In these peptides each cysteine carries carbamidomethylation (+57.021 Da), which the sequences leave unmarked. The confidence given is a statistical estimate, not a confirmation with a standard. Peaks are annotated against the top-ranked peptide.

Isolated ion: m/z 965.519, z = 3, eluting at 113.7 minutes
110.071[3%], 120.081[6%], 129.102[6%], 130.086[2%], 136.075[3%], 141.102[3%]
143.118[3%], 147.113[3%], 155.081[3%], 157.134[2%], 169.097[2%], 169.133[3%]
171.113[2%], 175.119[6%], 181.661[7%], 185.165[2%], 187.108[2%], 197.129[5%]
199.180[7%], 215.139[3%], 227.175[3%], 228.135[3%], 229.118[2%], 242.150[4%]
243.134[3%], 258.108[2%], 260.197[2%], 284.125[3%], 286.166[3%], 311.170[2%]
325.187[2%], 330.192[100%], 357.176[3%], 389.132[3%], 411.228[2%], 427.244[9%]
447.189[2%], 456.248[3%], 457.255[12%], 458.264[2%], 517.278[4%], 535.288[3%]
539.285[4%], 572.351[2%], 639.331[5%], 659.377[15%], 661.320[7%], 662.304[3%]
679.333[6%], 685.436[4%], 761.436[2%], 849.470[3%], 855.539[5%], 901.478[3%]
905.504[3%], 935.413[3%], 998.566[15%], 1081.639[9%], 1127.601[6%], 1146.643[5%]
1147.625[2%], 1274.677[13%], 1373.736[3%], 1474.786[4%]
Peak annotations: 199.180: a2; 129.102: y1-H2O; 120.081: Imm-F; 1146.643: y10; 639.331: b5; 517.278: y9(2+); 147.113: y1; 905.504: y8; 110.071: Imm-H; 849.470: b7; 227.175: b2; 260.197: y2; 130.086: y1-NH3
Peptide: ILM[Oxidation]HQPLGGVTGSAADIAIQAEQFAVIK
Est. probability: 90%
Mods: oxidation on M3
Molecular formula: C129H212N34O39S
Backbone bonds with an ion: 8 of 27
Species: Mycobacterium tuberculosis
Measured neutral mass: 2893.535 Da
Residues the ladder does not order: M3-Q5, P6-L7, G8-A18, A21-V26
Probable second peptide in the scan: LITDGDVAGAISACRPHSGTDLLAGIGGTPEGIIAAAAIR, 4+, precursor 965.26. Ions: 175.119: y1; 572.351: y6; 685.436: y7; 855.539: y9; 1081.639: y11

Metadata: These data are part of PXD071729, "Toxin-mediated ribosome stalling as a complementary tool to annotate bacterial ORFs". The biological source of the sample is Mycobacterium tuberculosis H37Rv. Protease for the digest: trypsin. Instrument | Orbitrap Eclipse.